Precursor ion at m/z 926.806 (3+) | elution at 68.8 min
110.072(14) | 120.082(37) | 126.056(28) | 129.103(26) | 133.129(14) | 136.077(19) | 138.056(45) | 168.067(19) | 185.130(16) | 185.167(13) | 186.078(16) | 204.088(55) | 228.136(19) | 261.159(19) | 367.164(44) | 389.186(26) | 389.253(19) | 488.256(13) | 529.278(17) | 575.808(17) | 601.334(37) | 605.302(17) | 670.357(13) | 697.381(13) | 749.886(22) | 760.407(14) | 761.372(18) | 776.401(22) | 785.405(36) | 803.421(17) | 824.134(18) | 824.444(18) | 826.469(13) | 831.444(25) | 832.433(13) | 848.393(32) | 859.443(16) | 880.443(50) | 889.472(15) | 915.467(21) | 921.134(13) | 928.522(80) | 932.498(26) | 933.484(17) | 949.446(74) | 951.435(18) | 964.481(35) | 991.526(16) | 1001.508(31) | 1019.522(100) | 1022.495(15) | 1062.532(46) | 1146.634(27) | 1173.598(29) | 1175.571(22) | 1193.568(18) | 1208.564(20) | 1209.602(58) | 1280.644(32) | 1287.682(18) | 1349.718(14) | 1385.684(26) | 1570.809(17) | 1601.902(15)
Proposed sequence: VRVFEEATSPGPDLAFLTSC[Carbamidomethyl]PDKNK - 99%
Mods: carbamidomethylation on C20
Calculated monoisotopic mass: 2777.3694 Da
Matched intensity: 53%
Bond coverage: 15 of 24
Source protein: Protein FAM117A (FAM117A, Q9C073)
Protein positions: 347-371
Measured neutral mass: 2777.396 Da
Stretches of unproven order: V1-E6, P10-G11, P12-D13, P21-D22, N24-K25
Annotated peaks: 261.159 = y2 | 389.253 = y3 | 601.334 = y5 | 761.372 = y6 | 848.393 = y7 | 949.446 = y8 | 1062.532 = y9 | 1209.602 = y10 | 605.302 = y10^2 | 1280.644 = y11 | 880.443 = y16^2 | 760.407 = b6 | 831.444 = b7 | 932.498 = b8 | 1019.522 = b9 | 1173.598 = b11 | 1385.684 = b13 | 749.886 = b14^2 | 785.405 = b15^2 | 129.103 = y1-H2O | 1001.508 = b9-H2O | 776.401 = b15-H2O^2 | 991.526 = a9 | 921.134 = prec-NH3^3 | 185.130 = int LA | 367.164 = int PGPD | 120.082 = imm. F

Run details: Species of origin: Homo sapiens. Experimental condition: extract: whole proteome; method: triplex SILAC (light/medium/heavy), basic reversed-phase fractionation, Q Exactive; silac mix: light DMSO, medium lenalidomide 1 uM, heavy lenalidomide 10 uM; fraction: 16. Protein digestion was performed with trypsin. MS2 fragmentation method: HCD.